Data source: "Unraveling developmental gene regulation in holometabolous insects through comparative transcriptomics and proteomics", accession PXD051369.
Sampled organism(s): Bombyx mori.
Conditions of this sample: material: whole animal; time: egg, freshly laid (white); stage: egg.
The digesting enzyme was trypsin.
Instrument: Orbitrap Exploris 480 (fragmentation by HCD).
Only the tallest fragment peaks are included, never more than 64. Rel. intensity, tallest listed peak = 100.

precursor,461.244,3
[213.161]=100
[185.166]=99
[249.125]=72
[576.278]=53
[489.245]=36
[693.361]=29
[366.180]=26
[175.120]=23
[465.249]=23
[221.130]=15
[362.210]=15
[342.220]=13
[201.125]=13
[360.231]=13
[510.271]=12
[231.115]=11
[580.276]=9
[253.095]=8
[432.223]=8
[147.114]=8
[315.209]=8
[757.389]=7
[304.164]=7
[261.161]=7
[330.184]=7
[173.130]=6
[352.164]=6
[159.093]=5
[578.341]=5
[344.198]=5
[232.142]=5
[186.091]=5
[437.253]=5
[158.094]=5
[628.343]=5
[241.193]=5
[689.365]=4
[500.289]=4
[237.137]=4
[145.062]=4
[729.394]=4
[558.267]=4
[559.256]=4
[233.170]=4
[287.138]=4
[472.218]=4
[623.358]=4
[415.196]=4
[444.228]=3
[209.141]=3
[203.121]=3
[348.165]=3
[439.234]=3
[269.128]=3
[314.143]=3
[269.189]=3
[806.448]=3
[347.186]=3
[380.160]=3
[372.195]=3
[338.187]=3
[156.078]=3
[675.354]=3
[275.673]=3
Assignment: IDHVLDISGQER
Assignment confidence: 99%
Mods: none
Molecular formula: C58H96N18O21
Intensity explained: 35%
Bonds covered: 8 of 11
From protein: Egg-specific protein (693022, Q17219)
Protein's organism: Bombyx mori
Observed mass: 1380.710 Da
Cleavage: one end was not made by the enzyme
Assigned peaks: 158.09 [y1-NH3], 175.12 [y1], 201.13 [a2], 287.14 [y2-NH3], 304.16 [y2], 338.19 [a3], 347.19 [b6 2+], 352.16 [DHV internal], 366.18 [b3], 415.20 [y3-NH3], 432.22 [y3], 437.25 [a4], 465.25 [b4], 472.22 [y4-NH3], 489.25 [y4], 558.27 [y5-H2O], 559.26 [y5-NH3], 576.28 [y5], 675.35 [b6-H2O], 689.37 [y6], 693.36 [b6], 806.45 [b7]